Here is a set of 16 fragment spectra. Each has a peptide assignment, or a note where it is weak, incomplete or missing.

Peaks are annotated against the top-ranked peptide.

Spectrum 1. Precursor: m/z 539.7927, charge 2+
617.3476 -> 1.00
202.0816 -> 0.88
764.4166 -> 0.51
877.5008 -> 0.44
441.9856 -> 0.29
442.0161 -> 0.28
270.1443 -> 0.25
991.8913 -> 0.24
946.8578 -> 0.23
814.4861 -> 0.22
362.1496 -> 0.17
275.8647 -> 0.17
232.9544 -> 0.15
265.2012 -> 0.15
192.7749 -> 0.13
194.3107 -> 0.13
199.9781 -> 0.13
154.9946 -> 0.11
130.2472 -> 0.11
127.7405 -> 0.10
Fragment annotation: 617.3476 y5, 764.4166 y6 +F, 877.5008 y7 +L, 202.0816 b2 +SN
Best hit: SNLFDELLK (prob. 90%)
PTMs: none; Precursor mass error: +0.2 ppm; Residues the ladder does not order: S1-N2, D5-K9

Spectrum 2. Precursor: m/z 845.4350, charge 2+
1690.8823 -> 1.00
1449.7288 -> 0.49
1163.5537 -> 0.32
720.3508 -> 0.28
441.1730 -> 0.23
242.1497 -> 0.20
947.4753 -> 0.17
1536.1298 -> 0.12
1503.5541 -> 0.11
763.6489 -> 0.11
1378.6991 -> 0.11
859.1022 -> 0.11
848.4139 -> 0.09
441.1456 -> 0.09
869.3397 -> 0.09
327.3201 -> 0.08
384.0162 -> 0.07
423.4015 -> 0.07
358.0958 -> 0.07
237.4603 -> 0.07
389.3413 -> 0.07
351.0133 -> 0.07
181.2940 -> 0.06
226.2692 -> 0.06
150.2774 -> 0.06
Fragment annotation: 720.3508 y6, 848.4139 y7 +Q, 947.4753 y8 +V, 1163.5537 y10 +DT, 242.1497 b2 +LQ
Best hit: LQATLDTVQSTEEVR (prob. 90%)
PTMs: none; Precursor mass error: -1.6 ppm; Residues the ladder does not order: L1-Q2, A3-L5, D6-T7, S10-R15

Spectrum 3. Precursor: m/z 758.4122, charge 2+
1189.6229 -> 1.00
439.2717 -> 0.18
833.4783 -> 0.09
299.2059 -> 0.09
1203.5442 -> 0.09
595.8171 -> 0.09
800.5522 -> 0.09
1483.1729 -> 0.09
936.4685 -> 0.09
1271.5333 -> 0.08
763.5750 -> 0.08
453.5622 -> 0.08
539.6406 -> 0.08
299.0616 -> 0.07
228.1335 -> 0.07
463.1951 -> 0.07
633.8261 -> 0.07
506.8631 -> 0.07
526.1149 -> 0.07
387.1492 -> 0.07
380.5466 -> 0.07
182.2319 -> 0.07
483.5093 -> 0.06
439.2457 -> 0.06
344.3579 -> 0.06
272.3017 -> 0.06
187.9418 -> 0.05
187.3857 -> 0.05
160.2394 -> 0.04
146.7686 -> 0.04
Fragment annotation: 936.4685 y8, 1189.6229 y11 +PGV, 228.1335 b3 +VAG
Best hit: VAGVPGVTEALFEAR (prob. 60%)

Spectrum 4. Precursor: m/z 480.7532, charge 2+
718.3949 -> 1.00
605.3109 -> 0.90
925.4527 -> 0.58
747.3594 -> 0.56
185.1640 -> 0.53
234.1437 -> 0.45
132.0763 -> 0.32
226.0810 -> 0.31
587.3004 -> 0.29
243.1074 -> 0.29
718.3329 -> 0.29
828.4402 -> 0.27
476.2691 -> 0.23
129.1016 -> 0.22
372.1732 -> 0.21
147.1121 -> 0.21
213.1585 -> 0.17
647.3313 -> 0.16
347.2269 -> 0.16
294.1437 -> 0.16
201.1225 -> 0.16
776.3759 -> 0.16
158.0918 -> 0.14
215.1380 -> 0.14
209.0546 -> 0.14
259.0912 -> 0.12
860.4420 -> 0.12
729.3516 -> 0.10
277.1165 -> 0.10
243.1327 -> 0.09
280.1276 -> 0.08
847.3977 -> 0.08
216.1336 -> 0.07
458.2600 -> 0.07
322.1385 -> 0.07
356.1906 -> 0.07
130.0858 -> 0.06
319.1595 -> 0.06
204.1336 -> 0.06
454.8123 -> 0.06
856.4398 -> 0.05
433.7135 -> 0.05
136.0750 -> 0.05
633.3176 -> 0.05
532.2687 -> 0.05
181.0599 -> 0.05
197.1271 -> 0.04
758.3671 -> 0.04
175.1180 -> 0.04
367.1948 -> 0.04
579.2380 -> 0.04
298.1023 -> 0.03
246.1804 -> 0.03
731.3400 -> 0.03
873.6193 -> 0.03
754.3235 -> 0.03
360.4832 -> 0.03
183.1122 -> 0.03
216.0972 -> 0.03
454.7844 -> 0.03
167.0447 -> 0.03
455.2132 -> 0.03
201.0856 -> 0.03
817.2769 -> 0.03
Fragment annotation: 147.1121 y1 +K, 234.1437 y2 +S, 347.2269 y3 +I, 476.2691 y4 +E, 605.3109 y5 +E, 718.3949 y6 +I, 243.1074 b2 +NQ, 356.1906 b3 +I, 129.1016 y1-18, 130.0858 y1-17, 216.1336 y2-18, 458.2600 y4-18, 587.3004 y5-18, 828.4402 y7-18, 226.0810 b2-17, 183.1122 int(IS-18), 201.1225 int(IS), 215.1380 int(IE-28), 243.1327 int(IE), 259.0912 int(EE), 372.1732 int(IEE)
Best hit: NQIEEISK (prob. 99%)
PTMs: none; Precursor mass error: -0.5 ppm; Residues the ladder does not order: N1-Q2

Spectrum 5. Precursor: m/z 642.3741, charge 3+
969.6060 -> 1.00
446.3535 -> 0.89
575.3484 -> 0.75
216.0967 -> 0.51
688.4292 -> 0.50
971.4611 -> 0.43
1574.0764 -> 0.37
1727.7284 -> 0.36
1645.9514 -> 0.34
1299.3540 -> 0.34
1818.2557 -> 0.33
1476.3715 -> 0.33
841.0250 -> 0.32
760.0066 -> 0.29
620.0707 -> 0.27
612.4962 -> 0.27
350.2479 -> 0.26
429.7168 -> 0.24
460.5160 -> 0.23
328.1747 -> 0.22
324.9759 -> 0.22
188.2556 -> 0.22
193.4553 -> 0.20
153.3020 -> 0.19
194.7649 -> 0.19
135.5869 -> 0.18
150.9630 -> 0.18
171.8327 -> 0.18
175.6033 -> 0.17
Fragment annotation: 575.3484 y5, 688.4292 y6 +L, 969.6060 y9 +PAL, 216.0967 b2 +SQ
Best hit: SQIGLVTQEPALLSLSIR (prob. 60%)

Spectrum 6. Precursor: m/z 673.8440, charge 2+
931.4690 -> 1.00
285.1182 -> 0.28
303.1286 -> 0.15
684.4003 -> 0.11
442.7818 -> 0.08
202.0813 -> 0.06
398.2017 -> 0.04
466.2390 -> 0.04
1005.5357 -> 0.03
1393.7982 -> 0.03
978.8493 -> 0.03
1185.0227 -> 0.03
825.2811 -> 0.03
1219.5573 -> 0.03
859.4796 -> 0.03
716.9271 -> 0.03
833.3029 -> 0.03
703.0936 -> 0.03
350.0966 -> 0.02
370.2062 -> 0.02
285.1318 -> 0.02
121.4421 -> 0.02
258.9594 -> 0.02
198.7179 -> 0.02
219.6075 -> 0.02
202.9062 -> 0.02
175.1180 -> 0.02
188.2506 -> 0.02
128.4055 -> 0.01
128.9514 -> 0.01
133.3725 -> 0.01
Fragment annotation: 931.4690 y9, 466.2390 y9^2, 202.0813 b2 +SN, 303.1286 b3 +T, 285.1182 b3-18, 398.2017 b4-18
Best hit: SNTIPSTGAEEIK (prob. 90%)
PTMs: none; Precursor mass error: +0.7 ppm; Residues the ladder does not order: S1-N2, P5-K13

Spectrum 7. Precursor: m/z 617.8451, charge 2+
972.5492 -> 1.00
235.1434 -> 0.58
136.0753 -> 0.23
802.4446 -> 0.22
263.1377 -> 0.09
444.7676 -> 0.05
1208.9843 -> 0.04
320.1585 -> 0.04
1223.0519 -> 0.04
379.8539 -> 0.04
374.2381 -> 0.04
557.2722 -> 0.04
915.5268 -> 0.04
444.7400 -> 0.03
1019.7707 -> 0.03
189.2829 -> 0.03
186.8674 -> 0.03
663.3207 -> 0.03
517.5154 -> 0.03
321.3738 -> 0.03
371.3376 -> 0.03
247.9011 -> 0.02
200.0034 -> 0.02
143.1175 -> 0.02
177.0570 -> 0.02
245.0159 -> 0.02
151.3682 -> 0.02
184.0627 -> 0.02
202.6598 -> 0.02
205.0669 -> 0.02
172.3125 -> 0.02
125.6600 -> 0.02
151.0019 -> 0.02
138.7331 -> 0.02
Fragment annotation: 374.2381 y3 +QVK, 802.4446 y6 +ELW, 915.5268 y7 +L, 972.5492 y8 +G, 263.1377 b2 +YV, 320.1585 b3 +G, 235.1434 a2, 557.2722 int(ELWQ), 136.0753 immonium Y
Best hit: YVGLELWQVK (prob. 90%)
PTMs: none; Precursor mass error: -0.1 ppm; Residues the ladder does not order: Y1-V2, E5-W7, Q8-K10

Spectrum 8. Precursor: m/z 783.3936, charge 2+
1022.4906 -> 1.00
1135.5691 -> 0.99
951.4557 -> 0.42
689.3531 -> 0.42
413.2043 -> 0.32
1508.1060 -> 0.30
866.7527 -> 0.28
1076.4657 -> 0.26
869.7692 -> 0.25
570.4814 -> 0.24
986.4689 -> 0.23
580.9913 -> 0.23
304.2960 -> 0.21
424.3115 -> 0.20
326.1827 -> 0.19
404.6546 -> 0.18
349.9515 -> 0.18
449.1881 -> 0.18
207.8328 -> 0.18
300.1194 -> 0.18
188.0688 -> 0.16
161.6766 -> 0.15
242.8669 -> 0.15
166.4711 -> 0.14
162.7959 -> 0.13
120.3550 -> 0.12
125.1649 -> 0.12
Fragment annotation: 689.3531 y7, 951.4557 y9 +DF, 1022.4906 y10 +A, 1135.5691 y11 +I, 300.1194 b3-18, 413.2043 b4-18
Best hit: TDTIIADFGESAIGR (prob. 90%)
PTMs: none; Precursor mass error: -0.4 ppm; Residues the ladder does not order: T1-I4, D7-F8, G9-R15

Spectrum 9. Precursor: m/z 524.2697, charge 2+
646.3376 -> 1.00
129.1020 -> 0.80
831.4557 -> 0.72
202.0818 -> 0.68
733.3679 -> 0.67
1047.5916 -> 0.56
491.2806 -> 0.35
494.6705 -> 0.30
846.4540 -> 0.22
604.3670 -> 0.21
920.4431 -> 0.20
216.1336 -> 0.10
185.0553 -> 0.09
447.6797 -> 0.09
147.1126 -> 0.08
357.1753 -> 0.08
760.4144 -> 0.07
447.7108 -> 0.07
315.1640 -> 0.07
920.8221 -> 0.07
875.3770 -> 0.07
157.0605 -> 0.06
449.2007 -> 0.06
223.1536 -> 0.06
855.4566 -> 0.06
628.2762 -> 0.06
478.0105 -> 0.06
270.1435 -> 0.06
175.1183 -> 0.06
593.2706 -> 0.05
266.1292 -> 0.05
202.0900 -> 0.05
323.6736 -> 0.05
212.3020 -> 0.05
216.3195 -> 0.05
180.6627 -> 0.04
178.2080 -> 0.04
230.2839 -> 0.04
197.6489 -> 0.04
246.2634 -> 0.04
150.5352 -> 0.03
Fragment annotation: 147.1126 y1 +K, 646.3376 y6, 323.6736 y6^2, 733.3679 y7 +S, 846.4540 y8 +L, 202.0818 b2 +SN, 315.1640 b3 +L, 129.1020 y1-18, 185.0553 b2-17
Best hit: SNLSPSSEVK (prob. 90%)
PTMs: none; Precursor mass error: +0.4 ppm; Residues the ladder does not order: S1-N2, P5-V9

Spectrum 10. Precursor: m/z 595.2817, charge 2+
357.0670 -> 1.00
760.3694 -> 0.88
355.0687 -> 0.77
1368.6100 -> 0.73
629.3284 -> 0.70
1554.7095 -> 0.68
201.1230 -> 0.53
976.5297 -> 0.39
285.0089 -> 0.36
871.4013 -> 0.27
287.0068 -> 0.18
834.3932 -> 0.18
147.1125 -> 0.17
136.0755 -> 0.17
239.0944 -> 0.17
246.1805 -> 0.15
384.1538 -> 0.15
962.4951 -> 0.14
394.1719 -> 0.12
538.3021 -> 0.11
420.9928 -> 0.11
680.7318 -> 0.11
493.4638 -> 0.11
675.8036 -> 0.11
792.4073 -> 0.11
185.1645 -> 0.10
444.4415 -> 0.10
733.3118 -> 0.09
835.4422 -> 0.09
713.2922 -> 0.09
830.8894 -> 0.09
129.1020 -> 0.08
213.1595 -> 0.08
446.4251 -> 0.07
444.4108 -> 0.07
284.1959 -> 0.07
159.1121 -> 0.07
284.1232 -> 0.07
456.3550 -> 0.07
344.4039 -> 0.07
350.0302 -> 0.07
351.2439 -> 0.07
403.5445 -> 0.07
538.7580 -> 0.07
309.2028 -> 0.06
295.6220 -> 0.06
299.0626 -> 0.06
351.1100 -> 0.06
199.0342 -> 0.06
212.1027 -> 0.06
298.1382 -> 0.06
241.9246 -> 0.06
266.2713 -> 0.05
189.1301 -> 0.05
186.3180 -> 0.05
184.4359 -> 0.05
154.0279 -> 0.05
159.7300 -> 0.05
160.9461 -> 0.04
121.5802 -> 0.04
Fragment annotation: 147.1125 y1 +K, 246.1805 y2 +V, 629.3284 y5 +GYY, 760.3694 y6 +M, 129.1020 y1-18, 871.4013 y7-17, 284.1232 b3-18, 384.1538 int(GYY), 136.0755 immonium Y
Best hit: EATQMGYYVK (prob. 90%)
PTMs: none; Precursor mass error: +0.3 ppm; Residues the ladder does not order: E1-Q4, G6-Y8

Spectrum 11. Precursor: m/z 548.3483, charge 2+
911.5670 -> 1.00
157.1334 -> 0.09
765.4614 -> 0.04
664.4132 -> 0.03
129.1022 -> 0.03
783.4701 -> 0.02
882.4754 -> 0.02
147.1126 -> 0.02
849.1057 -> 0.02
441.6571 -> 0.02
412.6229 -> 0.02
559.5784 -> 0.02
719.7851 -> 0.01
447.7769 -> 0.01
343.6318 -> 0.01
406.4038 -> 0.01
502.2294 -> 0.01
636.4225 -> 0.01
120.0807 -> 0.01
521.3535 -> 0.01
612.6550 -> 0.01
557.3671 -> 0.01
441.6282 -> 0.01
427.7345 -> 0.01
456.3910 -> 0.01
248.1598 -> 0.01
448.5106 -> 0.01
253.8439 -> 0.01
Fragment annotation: 147.1126 y1 +K, 248.1598 y2 +T, 911.5670 y8, 129.1022 y1-18, 447.7769 y8-17^2, 157.1334 a2, 664.4132 int(PIRPSI)
Best hit: AIPIRPSITK (prob. 65%)

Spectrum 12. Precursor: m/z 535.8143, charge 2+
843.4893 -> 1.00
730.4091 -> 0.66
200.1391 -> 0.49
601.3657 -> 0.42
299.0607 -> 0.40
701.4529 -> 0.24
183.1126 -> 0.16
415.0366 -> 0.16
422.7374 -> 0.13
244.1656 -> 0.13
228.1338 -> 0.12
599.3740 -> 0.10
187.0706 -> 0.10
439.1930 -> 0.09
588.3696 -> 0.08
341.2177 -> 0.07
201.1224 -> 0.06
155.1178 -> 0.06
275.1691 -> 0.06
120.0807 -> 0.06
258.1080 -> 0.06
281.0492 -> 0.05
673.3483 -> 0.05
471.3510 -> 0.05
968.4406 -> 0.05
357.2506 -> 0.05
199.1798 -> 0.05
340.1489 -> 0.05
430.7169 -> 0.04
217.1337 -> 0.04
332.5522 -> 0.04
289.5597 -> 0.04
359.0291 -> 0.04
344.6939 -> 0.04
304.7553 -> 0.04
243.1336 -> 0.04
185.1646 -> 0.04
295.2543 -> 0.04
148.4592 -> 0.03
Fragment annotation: 601.3657 y5, 730.4091 y6 +E, 843.4893 y7 +L, 228.1338 b2 +NL, 341.2177 b3 +L, 200.1391 a2, 243.1336 int(LE)
Best hit: NLLEAEILR (prob. 90%)
PTMs: none; Precursor mass error: +0.8 ppm; Residues the ladder does not order: N1-L2, A5-R9

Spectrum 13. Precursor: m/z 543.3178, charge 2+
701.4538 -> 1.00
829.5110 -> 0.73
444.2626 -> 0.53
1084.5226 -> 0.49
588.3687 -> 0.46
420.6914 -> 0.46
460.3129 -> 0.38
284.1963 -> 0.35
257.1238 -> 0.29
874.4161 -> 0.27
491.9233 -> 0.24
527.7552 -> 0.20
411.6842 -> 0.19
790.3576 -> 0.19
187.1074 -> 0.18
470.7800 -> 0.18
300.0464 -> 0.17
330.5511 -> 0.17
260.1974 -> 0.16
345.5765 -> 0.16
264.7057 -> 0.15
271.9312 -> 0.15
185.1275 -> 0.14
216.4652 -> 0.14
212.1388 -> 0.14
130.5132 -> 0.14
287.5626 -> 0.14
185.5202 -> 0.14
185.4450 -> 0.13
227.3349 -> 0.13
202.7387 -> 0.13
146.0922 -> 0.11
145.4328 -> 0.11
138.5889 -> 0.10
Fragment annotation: 460.3129 y4, 588.3687 y5 +Q, 701.4538 y6 +L, 829.5110 y7 +Q, 257.1238 b3 +AGQ, 470.7800 y8-17^2
Best hit: AGQQLQVITK (prob. 90%)
PTMs: none; Precursor mass error: -2.8 ppm; Residues the ladder does not order: A1-Q3, V7-K10

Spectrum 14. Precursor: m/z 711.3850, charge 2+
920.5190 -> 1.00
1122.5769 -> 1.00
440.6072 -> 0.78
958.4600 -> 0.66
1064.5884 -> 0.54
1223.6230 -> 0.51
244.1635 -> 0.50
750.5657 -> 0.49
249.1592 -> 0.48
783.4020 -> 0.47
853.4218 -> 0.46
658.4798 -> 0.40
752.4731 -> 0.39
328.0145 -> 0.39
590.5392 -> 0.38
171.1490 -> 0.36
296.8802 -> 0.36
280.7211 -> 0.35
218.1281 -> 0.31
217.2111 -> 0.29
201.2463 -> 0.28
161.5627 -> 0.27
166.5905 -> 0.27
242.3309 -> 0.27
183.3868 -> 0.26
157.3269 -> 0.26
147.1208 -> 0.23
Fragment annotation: 920.5190 y8, 1122.5769 y10 +SD, 1223.6230 y11 +T, 171.1490 a2
Best hit: VVTSDGYGLLLER (prob. 90%)
PTMs: none; Precursor mass error: -0.5 ppm; Residues the ladder does not order: S4-D5, G6-R13

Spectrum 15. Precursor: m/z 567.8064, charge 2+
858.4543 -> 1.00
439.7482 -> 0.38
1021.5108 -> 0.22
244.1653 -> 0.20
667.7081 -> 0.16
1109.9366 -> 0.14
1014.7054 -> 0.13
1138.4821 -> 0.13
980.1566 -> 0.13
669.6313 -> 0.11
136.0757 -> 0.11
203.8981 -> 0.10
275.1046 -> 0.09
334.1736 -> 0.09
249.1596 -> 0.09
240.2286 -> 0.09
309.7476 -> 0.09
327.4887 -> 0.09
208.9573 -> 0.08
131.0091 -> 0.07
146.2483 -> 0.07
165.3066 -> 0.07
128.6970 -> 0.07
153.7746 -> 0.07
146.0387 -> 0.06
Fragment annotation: 244.1653 y2 +PK, 858.4543 y8, 1021.5108 y9 +Y, 334.1736 b3 +IYG, 249.1596 a2, 136.0757 immonium Y
Best hit: IYGLELSDPK (prob. 90%)
PTMs: none; Precursor mass error: +1.2 ppm; Residues the ladder does not order: L4-D8, P9-K10

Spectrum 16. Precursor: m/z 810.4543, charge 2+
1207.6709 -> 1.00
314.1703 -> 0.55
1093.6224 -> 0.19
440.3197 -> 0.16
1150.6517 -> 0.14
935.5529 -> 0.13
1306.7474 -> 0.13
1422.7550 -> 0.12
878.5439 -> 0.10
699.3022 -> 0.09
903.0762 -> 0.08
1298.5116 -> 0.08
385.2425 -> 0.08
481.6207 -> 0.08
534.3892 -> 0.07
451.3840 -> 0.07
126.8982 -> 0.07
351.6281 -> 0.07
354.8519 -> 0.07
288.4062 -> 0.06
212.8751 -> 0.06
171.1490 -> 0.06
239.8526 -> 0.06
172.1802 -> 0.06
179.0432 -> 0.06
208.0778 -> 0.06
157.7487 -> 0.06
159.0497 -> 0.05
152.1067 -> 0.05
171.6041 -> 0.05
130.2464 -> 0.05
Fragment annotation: 878.5439 y8, 935.5529 y9 +G, 1093.6224 y11 +GT, 1150.6517 y12 +G, 1207.6709 y13 +G, 1306.7474 y14 +V, 314.1703 b3 +VVD, 171.1490 a2, 385.2425 int(TLGI)
Best hit: VVDVGGGTGFTTLGIVK (prob. 90%)
PTMs: none; Precursor mass error: +0.6 ppm; Residues the ladder does not order: V1-D3, G7-T8, F10-K17

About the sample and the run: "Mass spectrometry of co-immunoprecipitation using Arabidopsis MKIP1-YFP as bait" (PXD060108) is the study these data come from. The sample comes from Arabidopsis thaliana. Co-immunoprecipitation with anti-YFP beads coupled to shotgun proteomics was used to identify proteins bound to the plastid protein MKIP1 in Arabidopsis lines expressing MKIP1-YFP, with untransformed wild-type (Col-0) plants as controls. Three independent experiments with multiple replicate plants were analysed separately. The proteins had been digested by trypsin. Source instrument: Q Exactive. Where isotope peaks gave a fragment's charge, it was converted to its singly charged m/z.